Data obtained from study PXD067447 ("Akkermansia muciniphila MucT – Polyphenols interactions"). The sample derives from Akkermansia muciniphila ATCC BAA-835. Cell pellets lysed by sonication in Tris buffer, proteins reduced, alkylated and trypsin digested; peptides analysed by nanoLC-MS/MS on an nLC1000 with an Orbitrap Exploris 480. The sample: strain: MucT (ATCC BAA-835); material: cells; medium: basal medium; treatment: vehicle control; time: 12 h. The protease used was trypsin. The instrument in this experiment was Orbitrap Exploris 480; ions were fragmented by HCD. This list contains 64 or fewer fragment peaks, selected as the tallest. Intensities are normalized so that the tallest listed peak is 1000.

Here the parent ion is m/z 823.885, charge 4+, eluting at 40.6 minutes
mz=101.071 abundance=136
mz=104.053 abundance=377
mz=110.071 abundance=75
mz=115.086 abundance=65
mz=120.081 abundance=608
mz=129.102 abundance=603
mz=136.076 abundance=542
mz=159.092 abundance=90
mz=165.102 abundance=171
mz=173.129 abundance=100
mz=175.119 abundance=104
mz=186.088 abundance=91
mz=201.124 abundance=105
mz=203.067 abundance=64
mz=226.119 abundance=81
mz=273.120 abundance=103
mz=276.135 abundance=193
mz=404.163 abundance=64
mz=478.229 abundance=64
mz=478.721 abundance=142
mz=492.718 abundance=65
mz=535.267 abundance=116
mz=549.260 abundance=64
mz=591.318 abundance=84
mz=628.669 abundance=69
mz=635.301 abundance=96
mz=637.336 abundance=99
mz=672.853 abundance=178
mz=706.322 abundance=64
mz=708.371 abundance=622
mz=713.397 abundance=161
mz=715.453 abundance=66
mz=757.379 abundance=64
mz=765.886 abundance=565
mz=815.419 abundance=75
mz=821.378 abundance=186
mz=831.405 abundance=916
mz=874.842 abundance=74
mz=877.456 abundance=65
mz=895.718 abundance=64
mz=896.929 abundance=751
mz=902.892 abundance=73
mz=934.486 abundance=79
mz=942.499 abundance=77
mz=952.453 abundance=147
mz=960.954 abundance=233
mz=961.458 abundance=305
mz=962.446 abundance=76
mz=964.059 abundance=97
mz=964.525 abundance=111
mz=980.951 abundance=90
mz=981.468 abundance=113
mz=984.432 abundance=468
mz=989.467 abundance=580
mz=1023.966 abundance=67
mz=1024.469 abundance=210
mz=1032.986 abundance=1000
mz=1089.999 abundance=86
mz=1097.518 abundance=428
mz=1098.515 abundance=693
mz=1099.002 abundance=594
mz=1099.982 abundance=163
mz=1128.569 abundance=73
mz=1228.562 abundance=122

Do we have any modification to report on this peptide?
The answer is no.

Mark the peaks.
175.12 y1 +R, 637.34 y10 2+, 672.85 y11 2+ +A, 708.37 y12 2+ +A, 765.89 y13 2+ +D, 831.41 y14 2+ +M, 896.93 y15 2+ +M, 960.95 y16 2+ +Q, 989.47 y17 2+ +G, 1032.99 y18 2+ +S, 1098.52 y19 2+ +M, 478.23 b4, 591.32 b5 +L, 821.38 b7 +DD, 984.43 b8 +Y, 492.72 b8 2+, 1097.52 b9 +L, 549.26 b9 2+, 1228.56 b10 +M, 1128.57 y9-NH3, 757.38 y13-NH3 2+, 952.45 y16-NH3 2+, 980.95 y17-NH3 2+, 1023.97 y18-H2O 2+, 1024.47 y18-NH3 2+, 1090.00 y19-NH3 2+, 186.09 internal GQ, 273.12 internal SGQ, 404.16 internal MSGQ, 101.07 imm Q, 104.05 imm M, 110.07 imm H, 136.08 imm Y, 961.46 y16 2+ iso1

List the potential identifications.
* YGKELDDYLMSGQMMDAAQAMHALYRQR (99%)

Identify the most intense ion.
The m/z 1032.986 peak is y18 2+, meaning the last 18 residues (SGQMMDAAQAMHALYRQR), charge 2+.

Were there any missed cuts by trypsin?
2; cleavage was missed after K3 and R26.

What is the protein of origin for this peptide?
Carboxyl-terminal protease (Amuc_1631, B2UM07), residues 97 to 124.